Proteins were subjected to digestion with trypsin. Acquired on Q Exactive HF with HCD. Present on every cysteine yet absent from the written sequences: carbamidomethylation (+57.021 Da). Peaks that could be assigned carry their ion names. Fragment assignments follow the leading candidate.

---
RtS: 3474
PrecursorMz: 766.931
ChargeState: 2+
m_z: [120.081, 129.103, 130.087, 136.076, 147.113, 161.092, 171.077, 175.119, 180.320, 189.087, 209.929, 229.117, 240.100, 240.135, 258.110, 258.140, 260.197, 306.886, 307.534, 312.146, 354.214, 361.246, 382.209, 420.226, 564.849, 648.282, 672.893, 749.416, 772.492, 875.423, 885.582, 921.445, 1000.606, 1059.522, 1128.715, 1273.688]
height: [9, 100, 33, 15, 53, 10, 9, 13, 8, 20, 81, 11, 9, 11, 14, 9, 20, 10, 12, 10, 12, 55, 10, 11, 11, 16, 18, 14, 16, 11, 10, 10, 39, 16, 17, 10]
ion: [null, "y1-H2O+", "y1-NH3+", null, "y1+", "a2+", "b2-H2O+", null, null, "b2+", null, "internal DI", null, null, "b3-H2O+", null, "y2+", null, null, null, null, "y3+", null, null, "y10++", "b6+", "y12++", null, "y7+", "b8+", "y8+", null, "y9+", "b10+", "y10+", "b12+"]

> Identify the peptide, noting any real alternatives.
STSEKDINLAITLK [99%]

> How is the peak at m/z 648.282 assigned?
The ion b6+ accounts for m/z 648.282: the first 6 residues (STSEKD), charge 1+.

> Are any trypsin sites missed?
Total missed: 1 (after K5).